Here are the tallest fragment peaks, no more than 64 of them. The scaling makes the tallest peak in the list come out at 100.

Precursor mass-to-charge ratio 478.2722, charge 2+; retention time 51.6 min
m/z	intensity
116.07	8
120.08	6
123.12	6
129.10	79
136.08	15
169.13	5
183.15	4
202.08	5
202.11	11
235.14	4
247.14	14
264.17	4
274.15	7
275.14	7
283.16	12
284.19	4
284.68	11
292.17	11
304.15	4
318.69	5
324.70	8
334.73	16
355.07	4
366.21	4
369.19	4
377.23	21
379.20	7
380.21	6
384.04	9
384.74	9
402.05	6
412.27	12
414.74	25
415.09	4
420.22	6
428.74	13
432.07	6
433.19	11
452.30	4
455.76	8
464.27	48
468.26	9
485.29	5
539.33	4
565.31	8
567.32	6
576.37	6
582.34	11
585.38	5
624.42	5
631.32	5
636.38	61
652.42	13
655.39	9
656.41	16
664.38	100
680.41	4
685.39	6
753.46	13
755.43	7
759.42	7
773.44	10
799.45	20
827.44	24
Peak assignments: 366.21 is y3; 664.38 is y6; 827.44 is y7; 292.17 is b2; 274.15 is b2-H2O; 275.14 is b2-NH3; 264.17 is a2; 136.08 is Imm-Y
Hits:
1. KYAINPHL (prob. 0.85)
Modifications: none; Molecular formula: C45H70N12O11; Monoisotopic mass: 954.5287 Da; Error: +1.2 ppm; Bond coverage: 3 of 7; Protein match: RNA-binding protein NOB1 (NOB1, Q9ULX3); Position in protein: 333-340; Organism: Homo sapiens; Neutral mass: 954.530 Da

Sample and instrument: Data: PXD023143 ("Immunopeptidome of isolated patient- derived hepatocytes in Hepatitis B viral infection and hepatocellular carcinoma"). Biological source: Homo sapiens. Recorded for this sample: extract: HLA-I bound peptides (immunoprecipitation). These are peptides measured without any protease digest. How were the spectra acquired? On Orbitrap Fusion Lumos, using HCD.